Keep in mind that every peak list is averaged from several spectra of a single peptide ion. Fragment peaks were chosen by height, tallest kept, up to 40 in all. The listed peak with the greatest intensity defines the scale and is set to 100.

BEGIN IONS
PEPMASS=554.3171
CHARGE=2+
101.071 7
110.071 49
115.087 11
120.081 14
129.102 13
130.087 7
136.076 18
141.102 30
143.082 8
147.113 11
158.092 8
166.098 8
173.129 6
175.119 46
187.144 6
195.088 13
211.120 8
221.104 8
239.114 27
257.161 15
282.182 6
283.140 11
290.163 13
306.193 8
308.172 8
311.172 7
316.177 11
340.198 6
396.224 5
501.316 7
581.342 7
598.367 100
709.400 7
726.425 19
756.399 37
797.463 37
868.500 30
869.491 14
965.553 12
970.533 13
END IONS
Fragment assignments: y6 = 598.367 | y1 = 175.119 | y8 = 797.463 | y9 = 868.500 | y7 = 726.425 | y9 13C = 869.491 | y10 = 965.553 | a2 = 115.087 | y1-NH3 = 158.092 | b2 = 143.082 | y6-NH3 = 581.342 | b4 = 311.172 | y7-NH3 = 709.400 | imm. Q = 101.071 | y5 = 501.316 | PAL internal = 282.182
Proposed sequence: AAPAAQPALAAR
Conf.: 0.99
Alternatives: nothing close
Explained intensity: 48%
Protein: Dihydrolipoyllysine-residue succinyltransferase component of 2-oxoglutarate dehydrogenase complex (sucB, P0AFG6)

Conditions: Source organism: Escherichia coli. Fragment ions were generated by HCD.